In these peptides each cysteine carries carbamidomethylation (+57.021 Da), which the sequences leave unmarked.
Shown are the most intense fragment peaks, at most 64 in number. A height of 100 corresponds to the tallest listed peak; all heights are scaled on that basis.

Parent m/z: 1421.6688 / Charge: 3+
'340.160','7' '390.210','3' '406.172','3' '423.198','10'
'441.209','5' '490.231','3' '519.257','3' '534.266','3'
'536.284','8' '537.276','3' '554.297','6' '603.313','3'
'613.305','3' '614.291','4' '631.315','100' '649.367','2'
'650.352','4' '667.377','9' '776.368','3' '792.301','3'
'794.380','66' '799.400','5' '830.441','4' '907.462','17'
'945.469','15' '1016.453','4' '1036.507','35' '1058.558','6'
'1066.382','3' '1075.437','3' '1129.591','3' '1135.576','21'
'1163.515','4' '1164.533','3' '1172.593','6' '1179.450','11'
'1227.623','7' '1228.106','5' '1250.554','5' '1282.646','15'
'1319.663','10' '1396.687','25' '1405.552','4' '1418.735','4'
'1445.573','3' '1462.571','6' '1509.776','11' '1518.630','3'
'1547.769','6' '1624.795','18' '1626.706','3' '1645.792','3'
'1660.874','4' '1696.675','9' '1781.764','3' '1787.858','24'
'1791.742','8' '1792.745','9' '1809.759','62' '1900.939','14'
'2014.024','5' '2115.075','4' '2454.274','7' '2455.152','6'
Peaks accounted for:
* 340.16 = int. PGNA
* 390.21 = y3
* 441.21 = int. PGNAT
* 490.23 = int. DINF
* 534.27 = y5
* 554.30 = int. PGNATL
* 603.31 = a6
* 613.31 = b6-18
* 614.29 = y6-17
* 631.32 = b6
* 776.37 = y7-18
* 794.38 = y7
* 799.40 = b8
* 907.46 = y8
* 1016.45 = b10
* 1036.51 = y9
* 1135.58 = y10
* 1163.52 = b11
* 1227.62 = y22(2+)
* 1250.55 = b12
* 1282.65 = y11
* 1396.69 = y12
* 1509.78 = y13
* 1624.80 = y14
* 1696.68 = b16
* 1781.76 = a17
* 1787.86 = y15
* 1791.74 = b17-18
* 1792.75 = b17-17
* 1809.76 = b17
* 1900.94 = y16
* 2014.02 = y17
* 2115.08 = y18
Proposed sequence: LAYGPEPAGCFSGDCNIPGNATLLYDINFVEIYPGSNTR [confident]
Mods: only the fixed ones; Molecular formula: C189H280N48O61S2; Theoretical neutral mass: 4261.9725 Da; Precursor error: +2.8 ppm; Bonds covered: 21 of 38; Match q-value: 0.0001; Protein's organism: Arabidopsis thaliana; Order not shown by the fragments: L1-E6, P7-A8, G9-C10, G13-N16, P18-A21, Y33-P34, G35-S36, N37-R39

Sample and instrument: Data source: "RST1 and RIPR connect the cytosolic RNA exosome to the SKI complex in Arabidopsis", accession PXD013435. Sample organism: Arabidopsis thaliana. Flower buds lysed in Tris/NaCl/Triton buffer; anti-GFP (or anti-HA control) magnetic microbead IP on MACS columns; on-bead elution, trypsin digestion; nanoLC-MS/MS on EASY-nLC 1000 with Q Exactive Plus. Recorded for this sample: strain: Col-0; material: flower buds. Digest: trypsin.